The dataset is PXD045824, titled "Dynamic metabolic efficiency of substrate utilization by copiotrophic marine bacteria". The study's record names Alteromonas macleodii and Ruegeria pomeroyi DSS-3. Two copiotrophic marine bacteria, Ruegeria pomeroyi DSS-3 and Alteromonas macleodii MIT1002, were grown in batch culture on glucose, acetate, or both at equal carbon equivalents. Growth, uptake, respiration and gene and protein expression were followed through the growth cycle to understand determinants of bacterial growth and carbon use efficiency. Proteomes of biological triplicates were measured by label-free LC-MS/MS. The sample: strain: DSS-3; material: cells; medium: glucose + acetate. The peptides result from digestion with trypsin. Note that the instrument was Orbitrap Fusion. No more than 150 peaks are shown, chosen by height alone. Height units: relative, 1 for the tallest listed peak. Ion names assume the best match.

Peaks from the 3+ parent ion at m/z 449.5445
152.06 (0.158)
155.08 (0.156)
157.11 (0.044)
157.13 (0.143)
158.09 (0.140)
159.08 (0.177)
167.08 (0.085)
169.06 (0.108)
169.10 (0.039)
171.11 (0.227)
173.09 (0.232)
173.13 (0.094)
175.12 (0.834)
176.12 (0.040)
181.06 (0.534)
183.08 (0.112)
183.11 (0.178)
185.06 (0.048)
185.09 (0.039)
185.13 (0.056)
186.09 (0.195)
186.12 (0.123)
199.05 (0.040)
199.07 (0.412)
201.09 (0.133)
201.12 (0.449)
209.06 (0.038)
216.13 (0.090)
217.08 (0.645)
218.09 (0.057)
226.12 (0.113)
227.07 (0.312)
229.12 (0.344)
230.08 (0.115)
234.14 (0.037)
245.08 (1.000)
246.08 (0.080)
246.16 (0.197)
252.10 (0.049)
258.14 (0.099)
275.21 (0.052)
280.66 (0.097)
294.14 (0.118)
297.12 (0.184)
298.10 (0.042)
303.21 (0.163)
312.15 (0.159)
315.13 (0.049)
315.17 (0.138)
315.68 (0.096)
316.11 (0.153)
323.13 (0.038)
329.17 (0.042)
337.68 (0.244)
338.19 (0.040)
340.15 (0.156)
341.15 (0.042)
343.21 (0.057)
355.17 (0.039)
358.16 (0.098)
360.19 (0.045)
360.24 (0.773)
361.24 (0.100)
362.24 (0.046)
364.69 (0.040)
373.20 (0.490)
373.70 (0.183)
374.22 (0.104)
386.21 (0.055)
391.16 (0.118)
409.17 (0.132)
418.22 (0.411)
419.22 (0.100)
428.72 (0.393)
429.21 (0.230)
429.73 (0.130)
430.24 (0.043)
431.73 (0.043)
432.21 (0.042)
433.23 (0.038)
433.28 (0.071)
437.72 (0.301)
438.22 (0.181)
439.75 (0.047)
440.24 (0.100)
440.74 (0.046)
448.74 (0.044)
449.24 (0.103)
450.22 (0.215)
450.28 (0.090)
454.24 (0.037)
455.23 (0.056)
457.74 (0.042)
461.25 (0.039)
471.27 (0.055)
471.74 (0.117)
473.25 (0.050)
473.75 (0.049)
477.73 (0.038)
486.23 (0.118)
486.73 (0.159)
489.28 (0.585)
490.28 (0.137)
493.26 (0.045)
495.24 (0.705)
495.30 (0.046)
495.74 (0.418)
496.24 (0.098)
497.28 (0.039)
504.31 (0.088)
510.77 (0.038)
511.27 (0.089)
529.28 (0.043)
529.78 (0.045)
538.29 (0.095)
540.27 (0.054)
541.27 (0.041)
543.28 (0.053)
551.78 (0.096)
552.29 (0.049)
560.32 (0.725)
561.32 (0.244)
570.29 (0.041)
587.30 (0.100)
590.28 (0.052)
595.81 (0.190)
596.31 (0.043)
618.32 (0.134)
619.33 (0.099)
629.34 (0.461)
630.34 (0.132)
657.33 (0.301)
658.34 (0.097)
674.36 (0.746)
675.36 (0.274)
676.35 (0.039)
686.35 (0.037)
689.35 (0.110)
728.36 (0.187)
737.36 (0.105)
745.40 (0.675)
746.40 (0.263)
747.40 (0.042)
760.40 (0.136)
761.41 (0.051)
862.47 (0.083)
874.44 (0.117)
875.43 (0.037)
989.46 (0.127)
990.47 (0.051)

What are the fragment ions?
y1 +R (175.12); y2 +K (303.21); y3 +G (360.24); y4 +E (489.28); y5 +A (560.32); y5++ (280.66); y6 +N (674.36); y6++ (337.68); y7 +A (745.40); y7++ (373.20); y8 +E (874.44); y8++ (437.72); y9 +D (989.46); y9++ (495.24); y10++ +L (551.78); b2 +ED (245.08); b3 +L (358.16); y1-H2O (157.11); y1-NH3 (158.09); y3-NH3 (343.21); y4-H2O (471.27); y5-NH3 (543.28); y6-NH3 (657.33); y6-NH3++ (329.17); y7-NH3 (728.36); y7-NH3++ (364.69); y8-H2O++ (428.72); y9-H2O++ (486.23); b2-H2O (227.07); b3-H2O (340.15); a2 (217.08); EA-CO internal (173.09); EA-H2O internal (183.08); AN internal (186.09); GK internal (186.12); EA internal (201.09); DL-CO internal (201.12); DL internal (229.12); EAN-H2O internal (297.12); DEA-H2O internal (298.10); EAN internal (315.13); DEA internal (316.11); AEGK internal (386.21); y1 M+1 (176.12); a2 M+1 (218.09); b2 M+1 (246.08); y6++ M+1 (338.19); y3 M+1 (361.24); y3 M+2 (362.24); y7++ M+1 (373.70); y8++ M+1 (438.22); y4 M+1 (490.28); y9++ M+1 (495.74); y9++ M+2 (496.24); y5 M+1 (561.32); y6-NH3 M+1 (658.34); y6 M+1 (675.36); y7 M+1 (746.40); y7 M+2 (747.40); y9 M+1 (990.47)

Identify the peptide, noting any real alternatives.
- EDLDEANAEGKR (99%)

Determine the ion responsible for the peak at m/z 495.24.
The m/z 495.24 peak is y9++, meaning the last 9 residues (DEANAEGKR), charge 2+.